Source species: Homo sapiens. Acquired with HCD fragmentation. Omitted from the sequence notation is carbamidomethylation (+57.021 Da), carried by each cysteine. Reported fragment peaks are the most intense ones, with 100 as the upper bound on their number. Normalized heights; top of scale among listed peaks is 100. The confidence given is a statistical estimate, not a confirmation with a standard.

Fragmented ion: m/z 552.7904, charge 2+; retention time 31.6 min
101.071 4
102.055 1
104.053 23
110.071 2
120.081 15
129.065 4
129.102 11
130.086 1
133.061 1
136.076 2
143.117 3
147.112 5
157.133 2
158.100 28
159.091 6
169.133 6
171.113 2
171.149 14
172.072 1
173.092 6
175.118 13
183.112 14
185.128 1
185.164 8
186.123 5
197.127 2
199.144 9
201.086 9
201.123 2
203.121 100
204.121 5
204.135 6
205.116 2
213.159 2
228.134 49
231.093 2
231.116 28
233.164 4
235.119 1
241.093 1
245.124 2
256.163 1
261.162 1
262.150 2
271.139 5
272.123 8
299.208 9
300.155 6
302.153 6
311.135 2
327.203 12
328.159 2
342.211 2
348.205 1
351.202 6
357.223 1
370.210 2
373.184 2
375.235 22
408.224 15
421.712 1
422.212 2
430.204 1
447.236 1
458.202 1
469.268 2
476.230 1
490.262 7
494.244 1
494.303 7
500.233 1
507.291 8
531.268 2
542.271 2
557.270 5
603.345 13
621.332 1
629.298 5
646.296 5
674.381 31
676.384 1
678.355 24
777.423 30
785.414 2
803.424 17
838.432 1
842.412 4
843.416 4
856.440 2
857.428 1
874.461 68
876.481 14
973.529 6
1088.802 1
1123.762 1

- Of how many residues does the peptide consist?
  10 residues long.

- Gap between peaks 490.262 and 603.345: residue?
  Gap 113.083: leucine or isoleucine (L/I), residue mass 113.084.

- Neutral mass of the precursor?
  (m/z − 1.00728) × 2 = 1103.566 Da.

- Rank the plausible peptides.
  MVAEALDISR
How sure: firm

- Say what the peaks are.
  imm(E) at 102.055 | imm(M) at 104.053 | int. VA-CO at 143.117 | int. AL-CO at 157.133 | int. VA at 171.113 | int. AE-CO at 173.092 | y1 at 175.118 | int. IS-H2O at 183.112 | int. AL at 185.128 | int. AE at 201.086 | int. IS at 201.123 | a2 at 203.121 | b2 at 231.116 | y2-NH3 at 245.124 | y2 at 262.150 | int. AEA at 272.123 | int. VAE at 300.155 | b3 at 302.153 | y3-H2O at 357.223 | y3 at 375.235 | y4 at 490.262 | y5 at 603.345 | y6 at 674.381 | y7-H2O at 785.414 | y7 at 803.424 | y8-NH3 at 857.428 | y8 at 874.461 | y9 at 973.529
Apparently also in the isolation window: GAVVVGNVGFGK, charge 2, m/z 552.31; its peaks: b2 at 129.065 | y1 at 147.112 | y2 at 204.135 | b3 at 228.134 | b4 at 327.203 | y3 at 351.202 | y4 at 408.224 | y5 at 507.291 | y6 at 621.332 | y7 at 678.355 | y8 at 777.423